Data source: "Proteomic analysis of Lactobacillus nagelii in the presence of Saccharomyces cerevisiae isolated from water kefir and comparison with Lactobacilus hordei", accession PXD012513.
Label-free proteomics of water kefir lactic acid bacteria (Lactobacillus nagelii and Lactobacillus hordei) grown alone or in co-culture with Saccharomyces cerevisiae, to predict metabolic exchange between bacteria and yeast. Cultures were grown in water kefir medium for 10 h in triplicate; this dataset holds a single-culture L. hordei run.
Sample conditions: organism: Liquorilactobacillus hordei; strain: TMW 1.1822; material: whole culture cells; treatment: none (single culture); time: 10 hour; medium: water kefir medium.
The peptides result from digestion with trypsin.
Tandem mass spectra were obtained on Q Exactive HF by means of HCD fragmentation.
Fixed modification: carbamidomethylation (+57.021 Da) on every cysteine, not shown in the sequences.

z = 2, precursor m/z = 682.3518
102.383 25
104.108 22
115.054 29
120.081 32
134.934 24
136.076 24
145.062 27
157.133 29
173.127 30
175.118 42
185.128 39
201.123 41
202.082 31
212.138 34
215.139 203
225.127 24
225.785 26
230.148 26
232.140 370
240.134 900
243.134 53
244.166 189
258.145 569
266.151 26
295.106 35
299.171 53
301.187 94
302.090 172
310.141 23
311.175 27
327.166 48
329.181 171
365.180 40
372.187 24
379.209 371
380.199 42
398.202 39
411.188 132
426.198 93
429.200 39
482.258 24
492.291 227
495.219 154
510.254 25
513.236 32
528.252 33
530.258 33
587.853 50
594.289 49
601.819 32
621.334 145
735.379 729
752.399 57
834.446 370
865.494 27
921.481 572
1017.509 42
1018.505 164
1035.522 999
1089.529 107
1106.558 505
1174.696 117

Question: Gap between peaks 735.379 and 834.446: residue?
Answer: The distance between the peaks is 99.067, which fits the residue mass of valine (V), 99.068.

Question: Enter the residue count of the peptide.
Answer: The peptide has 13 residues.

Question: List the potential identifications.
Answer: GSLANSVNELFGR
Est. probability: 0.99
Close rivals: -

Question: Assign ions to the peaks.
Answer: 120.081 is F immonium | 145.062 is b2 | 157.133 is internal LA-CO | 173.127 is internal SL-CO | 175.118 is y1 | 185.128 is internal LA | 201.123 is internal SL | 202.082 is internal NS | 230.148 is a3 | 232.140 is y2 | 240.134 is b3-H2O | 258.145 is b3 | 299.171 is internal LAN | 301.187 is a4 | 311.175 is b4-H2O | 329.181 is b4 | 372.187 is internal ANSV | 379.209 is y3 | 426.198 is b5-NH3 | 492.291 is y4 | 530.258 is b6 | 621.334 is y5 | 735.379 is y6 | 834.446 is y7 | 921.481 is y8 | 1017.509 is y9-H2O | 1018.505 is y9-NH3 | 1035.522 is y9 | 1089.529 is y10-NH3 | 1106.558 is y10
Likely co-fragmented peptide: ELADVIETPLVLHGGSGIPK, 3+, precursor 682.38. Ions: 243.134 is b2 | 244.166 is y2 | 429.200 is b4 | 752.399 is y8 | 865.494 is y9 | 1174.696 is y12